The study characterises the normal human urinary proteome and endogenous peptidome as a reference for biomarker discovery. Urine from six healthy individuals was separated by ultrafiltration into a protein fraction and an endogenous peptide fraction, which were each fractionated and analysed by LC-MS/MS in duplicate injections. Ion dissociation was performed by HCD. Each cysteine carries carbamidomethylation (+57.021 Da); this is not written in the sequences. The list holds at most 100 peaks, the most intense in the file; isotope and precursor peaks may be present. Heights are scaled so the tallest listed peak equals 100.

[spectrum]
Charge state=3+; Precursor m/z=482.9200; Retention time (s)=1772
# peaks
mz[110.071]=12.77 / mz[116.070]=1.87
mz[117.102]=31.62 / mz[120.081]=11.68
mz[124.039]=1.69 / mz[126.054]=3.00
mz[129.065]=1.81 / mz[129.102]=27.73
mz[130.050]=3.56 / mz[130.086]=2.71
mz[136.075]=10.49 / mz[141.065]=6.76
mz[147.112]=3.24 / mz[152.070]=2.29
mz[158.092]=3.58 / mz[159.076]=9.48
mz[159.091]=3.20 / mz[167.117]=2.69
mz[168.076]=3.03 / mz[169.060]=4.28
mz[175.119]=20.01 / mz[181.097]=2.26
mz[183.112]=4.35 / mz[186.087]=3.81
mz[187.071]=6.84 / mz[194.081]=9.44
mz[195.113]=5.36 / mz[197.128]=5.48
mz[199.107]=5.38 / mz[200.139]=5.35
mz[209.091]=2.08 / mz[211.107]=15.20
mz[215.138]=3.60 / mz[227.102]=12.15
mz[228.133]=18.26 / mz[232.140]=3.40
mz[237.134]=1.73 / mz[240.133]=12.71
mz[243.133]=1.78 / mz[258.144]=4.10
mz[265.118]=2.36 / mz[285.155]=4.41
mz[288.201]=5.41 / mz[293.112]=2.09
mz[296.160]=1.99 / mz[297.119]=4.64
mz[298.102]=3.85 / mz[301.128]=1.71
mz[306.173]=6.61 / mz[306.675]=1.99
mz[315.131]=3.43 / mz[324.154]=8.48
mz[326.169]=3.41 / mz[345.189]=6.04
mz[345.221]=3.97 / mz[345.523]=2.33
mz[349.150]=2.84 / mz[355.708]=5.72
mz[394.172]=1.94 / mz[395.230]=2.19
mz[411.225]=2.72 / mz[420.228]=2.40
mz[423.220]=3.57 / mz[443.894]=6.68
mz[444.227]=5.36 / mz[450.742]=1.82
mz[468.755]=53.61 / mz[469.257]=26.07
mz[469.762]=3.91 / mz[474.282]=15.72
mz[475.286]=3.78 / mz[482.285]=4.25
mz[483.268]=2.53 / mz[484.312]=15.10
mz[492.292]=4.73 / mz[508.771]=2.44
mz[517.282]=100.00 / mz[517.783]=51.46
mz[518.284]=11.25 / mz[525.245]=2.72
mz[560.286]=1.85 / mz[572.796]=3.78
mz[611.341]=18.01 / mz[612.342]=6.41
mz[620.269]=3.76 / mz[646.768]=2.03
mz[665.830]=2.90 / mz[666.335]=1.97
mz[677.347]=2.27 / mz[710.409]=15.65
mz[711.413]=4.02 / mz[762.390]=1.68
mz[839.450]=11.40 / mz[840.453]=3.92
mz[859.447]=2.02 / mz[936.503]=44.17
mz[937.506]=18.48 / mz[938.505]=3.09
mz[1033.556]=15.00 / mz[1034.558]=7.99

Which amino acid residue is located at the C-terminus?
Arginine, R.

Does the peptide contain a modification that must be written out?
No, nothing to report.

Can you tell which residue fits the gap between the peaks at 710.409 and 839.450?
The two peaks differ by 129.041; this matches glutamate (E), residue mass 129.043.

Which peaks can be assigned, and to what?
110.071 → H immonium
158.092 → y1-NH3
159.076 → GE-CO internal
159.091 → W immonium
167.117 → PP-CO internal
169.060 → GE-H2O internal
175.119 → y1
186.087 → QG internal
187.071 → GE internal
195.113 → PP internal
199.107 → EP-CO internal
200.139 → a2
209.091 → EP-H2O internal
211.107 → b2-NH3
227.102 → EP internal
228.133 → b2
237.134 → VH internal
285.155 → b3
288.201 → y2
297.119 → QGE-H2O internal
306.173 → y4 2+
306.675 → y4 2+ 13C
315.131 → QGE internal
324.154 → EPP internal
326.169 → PEV internal
355.708 → y5 2+
411.225 → y6-H2O 2+
420.228 → y6 2+
423.220 → PPEV internal
468.755 → y7 2+
469.257 → y7 2+ 13C
469.762 → y7 2+ 13C2
474.282 → y3
475.286 → y3 13C
508.771 → y8-NH3 2+
517.282 → y8 2+
517.783 → y8 2+ 13C
518.284 → y8 2+ 13C2
572.796 → y9-H2O 2+
611.341 → y4
612.342 → y4 13C
665.830 → y11-NH3 2+
666.335 → y11-NH3 2+ 13C
710.409 → y5
711.413 → y5 13C
762.390 → PEVHWL internal
839.450 → y6
840.453 → y6 13C
936.503 → y7
937.506 → y7 13C
938.505 → y7 13C2
1033.556 → y8
1034.558 → y8 13C

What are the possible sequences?
VQGEPPEVHWLR
Assignment confidence: very strong, 99%

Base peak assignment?
m/z: 517.282 | Ion: y8 2+ | Description: the last 8 residues (PPEVHWLR), charge 2+

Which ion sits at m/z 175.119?
m/z 175.119, ion y1, the last residue (R), charge 1+.

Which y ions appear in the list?
y1, y2, y3, y4, y5, y6, y7 and y8.